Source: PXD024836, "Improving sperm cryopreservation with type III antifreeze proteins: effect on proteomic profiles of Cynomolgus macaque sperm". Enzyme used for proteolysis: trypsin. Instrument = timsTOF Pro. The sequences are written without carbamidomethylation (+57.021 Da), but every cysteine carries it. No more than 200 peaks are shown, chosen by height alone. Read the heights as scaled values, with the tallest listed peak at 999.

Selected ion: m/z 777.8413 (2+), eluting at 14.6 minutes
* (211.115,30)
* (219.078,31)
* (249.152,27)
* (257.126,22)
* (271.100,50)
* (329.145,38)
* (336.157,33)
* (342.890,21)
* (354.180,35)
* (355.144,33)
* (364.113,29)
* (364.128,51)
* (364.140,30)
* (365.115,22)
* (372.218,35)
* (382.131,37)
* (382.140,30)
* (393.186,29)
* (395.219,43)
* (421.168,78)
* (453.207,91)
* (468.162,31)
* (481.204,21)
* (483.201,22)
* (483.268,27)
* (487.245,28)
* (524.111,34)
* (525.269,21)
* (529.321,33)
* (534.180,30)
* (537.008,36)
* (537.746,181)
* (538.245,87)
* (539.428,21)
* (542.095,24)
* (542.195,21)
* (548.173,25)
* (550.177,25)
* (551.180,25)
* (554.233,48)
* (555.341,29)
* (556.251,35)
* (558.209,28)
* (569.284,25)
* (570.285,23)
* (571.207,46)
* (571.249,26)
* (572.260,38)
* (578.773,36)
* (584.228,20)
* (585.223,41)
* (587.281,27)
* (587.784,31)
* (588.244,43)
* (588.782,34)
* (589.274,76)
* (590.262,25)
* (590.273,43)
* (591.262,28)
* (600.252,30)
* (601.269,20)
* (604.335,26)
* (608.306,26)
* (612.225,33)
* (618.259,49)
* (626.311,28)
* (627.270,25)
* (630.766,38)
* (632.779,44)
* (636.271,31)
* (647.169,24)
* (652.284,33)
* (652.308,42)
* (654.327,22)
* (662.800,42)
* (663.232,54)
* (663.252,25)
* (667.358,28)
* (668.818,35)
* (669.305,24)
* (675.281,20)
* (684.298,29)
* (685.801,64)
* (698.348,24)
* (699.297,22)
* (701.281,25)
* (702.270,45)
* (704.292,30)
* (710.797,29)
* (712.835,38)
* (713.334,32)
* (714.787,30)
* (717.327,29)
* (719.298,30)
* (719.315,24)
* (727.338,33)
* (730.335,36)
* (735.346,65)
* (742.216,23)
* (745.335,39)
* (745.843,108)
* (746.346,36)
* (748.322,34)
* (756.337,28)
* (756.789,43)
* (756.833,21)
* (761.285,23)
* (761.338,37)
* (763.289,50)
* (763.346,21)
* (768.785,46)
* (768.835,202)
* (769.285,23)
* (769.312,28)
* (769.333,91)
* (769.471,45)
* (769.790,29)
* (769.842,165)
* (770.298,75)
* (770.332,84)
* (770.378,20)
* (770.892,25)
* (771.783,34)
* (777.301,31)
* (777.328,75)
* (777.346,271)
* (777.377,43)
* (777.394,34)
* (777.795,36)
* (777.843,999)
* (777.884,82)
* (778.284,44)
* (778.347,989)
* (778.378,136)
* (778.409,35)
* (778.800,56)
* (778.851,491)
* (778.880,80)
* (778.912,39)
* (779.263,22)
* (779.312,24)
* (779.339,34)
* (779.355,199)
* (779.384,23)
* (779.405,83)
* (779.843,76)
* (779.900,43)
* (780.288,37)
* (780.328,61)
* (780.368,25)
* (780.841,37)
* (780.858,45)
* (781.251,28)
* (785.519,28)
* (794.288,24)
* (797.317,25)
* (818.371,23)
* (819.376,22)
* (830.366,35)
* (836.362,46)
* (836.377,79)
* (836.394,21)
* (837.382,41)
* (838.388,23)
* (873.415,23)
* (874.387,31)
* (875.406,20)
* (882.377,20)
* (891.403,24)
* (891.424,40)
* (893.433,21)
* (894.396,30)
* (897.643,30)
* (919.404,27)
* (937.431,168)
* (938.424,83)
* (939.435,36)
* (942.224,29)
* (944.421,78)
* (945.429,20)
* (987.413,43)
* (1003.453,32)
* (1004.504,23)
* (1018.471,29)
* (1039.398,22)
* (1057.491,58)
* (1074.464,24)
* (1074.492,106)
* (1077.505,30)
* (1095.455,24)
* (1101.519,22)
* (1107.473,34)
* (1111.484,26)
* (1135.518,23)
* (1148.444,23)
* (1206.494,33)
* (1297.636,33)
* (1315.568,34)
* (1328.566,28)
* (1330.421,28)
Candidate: MSYVHTTVNEMSR
Certainty: 90%
Mods: none; Theoretical neutral mass: 1553.6966 Da; Precursor mass error: -18.4 ppm; Intensity explained: 35%; Cleavages seen: 8 of 12; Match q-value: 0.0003; Precursor neutral mass: 1553.668 Da; Termini: one end was not made by the enzyme; Order not shown by the fragments: M1-S2, N9-E10, M11-R13
Labelled peaks:
- 777.843: precursor^2
- 778.347: precursor^2+i
- 768.835: precursor-H2O^2
- 537.746: y(9)^2
- 937.431: y(8)
- 769.842: precursor-H2O^2+2i
- 1074.492: y(9)
- 769.333: precursor-H2O^2+i
- 538.245: y(9)^2+i
- 836.377: y(7)
- 735.346: y(6)
- 364.128: b(3)-H2O
- 618.259: b(5)
- 590.273: a(5)
- 837.382: y(7)+i
- 578.773: y(10)-NH3^2
- 668.818: y(11)^2
- 636.271: y(5)
- 219.078: b(2)
- 587.784: y(10)^2+i
- 600.252: b(5)-H2O
- 382.140: b(3)
- 393.186: y(3)
- 717.327: y(6)-H2O
- 587.281: y(10)^2
- 919.404: y(8)-H2O
- 719.315: b(6)
- 838.388: y(7)+2i
- 818.371: y(7)-H2O
- 819.376: y(7)-H2O+i
- 481.204: b(4)